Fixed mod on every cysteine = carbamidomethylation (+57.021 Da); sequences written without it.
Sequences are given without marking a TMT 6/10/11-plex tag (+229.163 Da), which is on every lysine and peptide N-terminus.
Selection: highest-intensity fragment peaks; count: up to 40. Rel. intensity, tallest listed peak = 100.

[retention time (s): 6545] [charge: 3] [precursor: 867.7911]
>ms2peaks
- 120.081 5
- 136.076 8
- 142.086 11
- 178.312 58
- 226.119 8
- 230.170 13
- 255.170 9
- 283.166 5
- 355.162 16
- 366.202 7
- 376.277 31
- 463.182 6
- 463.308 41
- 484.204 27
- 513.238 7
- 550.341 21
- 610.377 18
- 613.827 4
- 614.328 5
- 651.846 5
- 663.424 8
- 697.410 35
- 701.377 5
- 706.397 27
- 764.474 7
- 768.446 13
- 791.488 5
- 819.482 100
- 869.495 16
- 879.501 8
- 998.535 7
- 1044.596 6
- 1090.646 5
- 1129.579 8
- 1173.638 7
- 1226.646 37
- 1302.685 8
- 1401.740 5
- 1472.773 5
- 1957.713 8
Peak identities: imm(F) (120.081), internal PGA (226.119), whole tag (230.170), internal PGAE (355.162), y1 (376.277), y2 (463.308), internal PGAEE (484.204), y3 (610.377), y4 (697.410), b4 (706.397), y5 (768.446), a5 (791.488), b5 (819.482), y6 (869.495), y7 (998.535), b8 (1044.596), y8 (1129.579), b9 (1173.638), b10 (1302.685), b11 (1401.740)
Top candidate: SIFEIPGAEEVAMETASFSK (99%)
PTMs: only the fixed ones
Chemical formula: C111[13C]8H187N23[15N]2O37S
Precursor error: +2.5 ppm
Bond coverage: 14 of 19
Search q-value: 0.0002
Protein: LL-diaminopimelate aminotransferase, chloroplastic (DAP, Q93ZN9)
Position in protein: 286-305
Organism: Arabidopsis thaliana
Observed mass: 2600.351 Da
Stretches of unproven order: S1-E4, P6-A8

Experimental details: Taxon: Arabidopsis thaliana. Conditions of this sample: strain: Col-4; material: seedlings; genotype: wild type; medium: half-strength Murashige and Skoog, 1% sucrose, agar; fraction: 5. The proteins were cleaved with trypsin. Which instrument and fragmentation? Orbitrap Fusion Lumos and HCD.